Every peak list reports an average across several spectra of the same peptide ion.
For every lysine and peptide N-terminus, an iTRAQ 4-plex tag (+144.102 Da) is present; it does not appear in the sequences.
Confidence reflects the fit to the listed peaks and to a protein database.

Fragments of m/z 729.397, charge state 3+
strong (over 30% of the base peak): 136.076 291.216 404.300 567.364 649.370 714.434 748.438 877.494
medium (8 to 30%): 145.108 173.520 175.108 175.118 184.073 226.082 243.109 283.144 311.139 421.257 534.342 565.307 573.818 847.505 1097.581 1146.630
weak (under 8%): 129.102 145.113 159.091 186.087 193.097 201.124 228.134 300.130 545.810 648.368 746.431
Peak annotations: 136.076 [Y immonium], 145.108 [whole tag], 186.087 [internal QG], 243.109 [internal NQ], 283.144 [internal YF-CO], 291.216 [y1], 300.130 [internal NQG], 311.139 [internal YF], 404.300 [y2], 421.257 [b2], 534.342 [b3], 567.364 [y3], 649.370 [b4], 714.434 [y4], 748.438 [b5], 847.505 [b6], 877.494 [y5], 1097.581 [y7], 1146.630 [b9]
Assignment: YILDVVNQGYYFYLK
Confidence: high
Share of listed intensity explained: 81%; Cleavages seen: 12 of 14; Residues the ladder does not order: Y1-I2, N7-Q8

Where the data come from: The specimen is from Plasmodium falciparum. Spectra were acquired by HCD fragmentation.